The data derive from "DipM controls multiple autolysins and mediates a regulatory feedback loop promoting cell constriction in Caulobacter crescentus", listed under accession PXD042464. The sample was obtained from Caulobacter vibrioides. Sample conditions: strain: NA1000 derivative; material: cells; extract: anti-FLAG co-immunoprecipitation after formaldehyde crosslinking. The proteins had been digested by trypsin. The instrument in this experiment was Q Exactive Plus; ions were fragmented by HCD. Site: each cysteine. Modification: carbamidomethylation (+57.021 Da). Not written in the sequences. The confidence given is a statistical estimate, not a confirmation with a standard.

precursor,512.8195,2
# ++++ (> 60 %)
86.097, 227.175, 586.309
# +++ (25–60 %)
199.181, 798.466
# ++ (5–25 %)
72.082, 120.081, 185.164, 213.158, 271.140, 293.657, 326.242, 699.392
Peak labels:
| m/z | ion |
|---|---|
| 72.082 | immonium V |
| 86.097 | immonium L/I |
| 185.164 | internal LV-CO |
| 199.181 | a2 |
| 213.158 | internal LV |
| 227.175 | b2 |
| 293.657 | y5^2+ |
| 326.242 | b3 |
| 586.309 | y5 |
| 699.392 | y6 |
| 798.466 | y7 |
Potential peptides:
- LLVLPAWGR	90%
PTMs: none
Molecular formula: C50H81N13O10
Mass error: +1.5 ppm
Bond coverage: 3 of 8
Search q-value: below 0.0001
Protein match: L-lysine 6-oxidase (CCNA_00591, A0A0H3C436)
Protein positions: 243-251
Residues the ladder does not order: P5-R9